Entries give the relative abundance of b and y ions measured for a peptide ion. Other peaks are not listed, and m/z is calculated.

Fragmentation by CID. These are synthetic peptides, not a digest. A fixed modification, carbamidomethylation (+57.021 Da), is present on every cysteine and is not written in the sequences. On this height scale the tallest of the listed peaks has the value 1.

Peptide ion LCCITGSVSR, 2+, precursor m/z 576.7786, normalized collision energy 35
m/z: 175.119 y: 0.010 ann: y1
m/z: 253.140 y: 0.001 ann: y5++
m/z: 262.151 y: 0.066 ann: y2
m/z: 274.122 y: 0.278 ann: b2
m/z: 360.206 y: 0.001 ann: y7++
m/z: 361.219 y: 0.051 ann: y3
m/z: 434.153 y: 0.188 ann: b3
m/z: 440.221 y: 0.034 ann: y8++
m/z: 448.251 y: 0.072 ann: y4
m/z: 505.273 y: 0.344 ann: y5
m/z: 520.237 y: 0.278 ann: y9++
m/z: 547.237 y: 0.135 ann: b4
m/z: 606.321 y: 0.553 ann: y6
m/z: 648.284 y: 0.076 ann: b5
m/z: 705.306 y: 0.033 ann: b6
m/z: 719.405 y: 0.292 ann: y7
m/z: 792.338 y: 0.019 ann: b7
m/z: 879.435 y: 1.000 ann: y8
m/z: 891.406 y: 0.029 ann: b8
m/z: 978.438 y: 0.012 ann: b9
m/z: 1039.466 y: 0.012 ann: y9

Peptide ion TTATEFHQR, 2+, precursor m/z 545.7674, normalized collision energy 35
m/z: 175.119 y: 0.164 ann: y1
m/z: 203.103 y: 0.130 ann: b2
m/z: 274.140 y: 0.021 ann: b3
m/z: 294.156 y: 0.008 ann: y4++
m/z: 303.178 y: 0.221 ann: y2
m/z: 358.677 y: 0.023 ann: y5++
m/z: 375.187 y: 0.051 ann: b4
m/z: 394.682 y: 0.415 ann: b7++
m/z: 409.201 y: 0.246 ann: y6++
m/z: 440.236 y: 0.433 ann: y3
m/z: 444.720 y: 1.000 ann: y7++
m/z: 495.244 y: 0.305 ann: y8++
m/z: 504.230 y: 0.381 ann: b5
m/z: 587.305 y: 0.682 ann: y4
m/z: 651.298 y: 0.020 ann: b6
m/z: 716.347 y: 0.394 ann: y5
m/z: 788.357 y: 0.211 ann: b7
m/z: 817.395 y: 0.393 ann: y6
m/z: 888.432 y: 0.482 ann: y7
m/z: 916.416 y: 0.124 ann: b8
m/z: 989.480 y: 0.005 ann: y8

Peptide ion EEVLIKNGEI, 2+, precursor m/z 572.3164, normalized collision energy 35
m/z: 259.092 y: 0.070 ann: b2
m/z: 261.145 y: 0.010 ann: y2
m/z: 318.166 y: 0.008 ann: y3
m/z: 337.198 y: 0.001 ann: y6++
m/z: 358.161 y: 0.101 ann: b3
m/z: 393.740 y: 0.022 ann: y7++
m/z: 432.209 y: 0.026 ann: y4
m/z: 442.248 y: 0.006 ann: b8++
m/z: 443.274 y: 0.062 ann: y8++
m/z: 471.245 y: 0.109 ann: b4
m/z: 506.769 y: 0.193 ann: b9++
m/z: 560.304 y: 1.000 ann: y5
m/z: 584.329 y: 0.112 ann: b5
m/z: 673.388 y: 0.383 ann: y6
m/z: 712.424 y: 0.016 ann: b6
m/z: 786.472 y: 0.239 ann: y7
m/z: 826.467 y: 0.008 ann: b7
m/z: 883.488 y: 0.025 ann: b8
m/z: 885.540 y: 0.115 ann: y8
m/z: 1012.531 y: 0.092 ann: b9
m/z: 1014.583 y: 0.008 ann: y9